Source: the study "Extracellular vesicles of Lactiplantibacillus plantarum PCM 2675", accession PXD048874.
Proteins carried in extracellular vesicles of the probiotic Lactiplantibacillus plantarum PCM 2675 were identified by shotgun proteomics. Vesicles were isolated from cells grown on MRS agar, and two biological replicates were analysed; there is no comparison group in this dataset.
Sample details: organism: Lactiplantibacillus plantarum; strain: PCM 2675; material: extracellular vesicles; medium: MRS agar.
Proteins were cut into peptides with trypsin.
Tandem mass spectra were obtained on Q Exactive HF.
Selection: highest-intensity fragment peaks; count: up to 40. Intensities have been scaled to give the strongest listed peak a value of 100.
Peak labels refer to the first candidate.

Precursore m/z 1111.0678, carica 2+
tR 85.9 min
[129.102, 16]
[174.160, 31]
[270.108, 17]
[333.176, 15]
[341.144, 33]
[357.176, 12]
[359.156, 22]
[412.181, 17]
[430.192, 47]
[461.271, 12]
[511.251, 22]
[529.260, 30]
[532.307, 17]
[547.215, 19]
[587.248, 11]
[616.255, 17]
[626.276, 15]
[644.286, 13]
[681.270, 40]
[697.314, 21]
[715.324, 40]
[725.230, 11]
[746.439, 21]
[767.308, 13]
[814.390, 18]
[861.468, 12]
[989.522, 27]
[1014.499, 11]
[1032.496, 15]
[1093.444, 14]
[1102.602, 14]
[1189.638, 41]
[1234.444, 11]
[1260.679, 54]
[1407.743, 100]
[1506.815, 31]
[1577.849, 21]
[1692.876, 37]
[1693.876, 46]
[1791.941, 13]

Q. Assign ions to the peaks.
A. 333.18 y3+ +GEK, 461.27 y4+ +K, 532.31 y5+ +A, 746.44 y7+ +TL, 861.47 y8+ +D, 989.52 y9+ +Q, 1102.60 y10+ +I, 1189.64 y11+ +S, 1260.68 y12+ +A, 1407.74 y13+ +F, 1506.82 y14+ +V, 1577.85 y15+ +A, 1692.88 y16+ +D, 1791.94 y17+ +V, 359.16 b4+, 430.19 b5+ +A, 529.26 b6+ +V, 644.29 b7+ +D, 715.32 b8+ +A, 814.39 b9+ +V, 1032.50 b11+ +FA, 129.10 y1-H2O+, 270.11 b3-H2O+, 341.14 b4-H2O+, 412.18 b5-H2O+, 511.25 b6-H2O+, 626.28 b7-H2O+, 697.31 b8-H2O+, 357.18 internal IQD, 1693.88 y16+ iso1

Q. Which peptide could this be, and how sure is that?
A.
1) DATAAVDAVFASIQDTLAKGEK, probability 99%

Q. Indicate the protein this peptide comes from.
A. DNA-binding protein HU (JH395_07365, A0A0G9FB10, Lactiplantibacillus plantarum), residues 21 to 42.

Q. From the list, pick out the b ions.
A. b4, b5, b6, b7, b8, b9 and b11.

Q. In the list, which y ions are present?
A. y3, y4, y5, y7, y8, y9, y10, y11, y12, y13, y14, y15, y16 and y17.

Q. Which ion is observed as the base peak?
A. m/z 1407.743, ion y13+, the last 13 residues (FASIQDTLAKGEK), charge 1+.